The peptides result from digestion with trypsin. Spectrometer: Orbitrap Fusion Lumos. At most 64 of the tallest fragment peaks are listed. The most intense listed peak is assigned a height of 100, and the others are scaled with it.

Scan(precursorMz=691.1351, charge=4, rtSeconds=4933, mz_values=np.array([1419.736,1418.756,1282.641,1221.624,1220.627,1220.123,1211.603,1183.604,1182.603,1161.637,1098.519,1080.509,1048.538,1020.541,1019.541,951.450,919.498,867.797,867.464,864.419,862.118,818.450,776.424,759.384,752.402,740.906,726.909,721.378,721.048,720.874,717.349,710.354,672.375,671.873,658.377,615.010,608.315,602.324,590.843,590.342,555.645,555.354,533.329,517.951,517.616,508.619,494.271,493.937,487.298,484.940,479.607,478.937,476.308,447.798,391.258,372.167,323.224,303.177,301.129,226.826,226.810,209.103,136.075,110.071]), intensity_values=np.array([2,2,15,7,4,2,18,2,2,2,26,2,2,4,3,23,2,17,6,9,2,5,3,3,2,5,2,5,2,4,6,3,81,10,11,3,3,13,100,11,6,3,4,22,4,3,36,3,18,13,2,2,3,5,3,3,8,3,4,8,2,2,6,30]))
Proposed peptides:
1. [TMTpro]-GLMAK[TMTpro]PDGSIIETPITANFR + a sodium ion in place of a proton (+21.982 Da) (site open) (40%)
What each peak is:
555.354  b5++
608.315  y5
672.375  b7++
818.450  y7
919.498  y8
1048.538  y9
1161.637  y10
1418.756  y13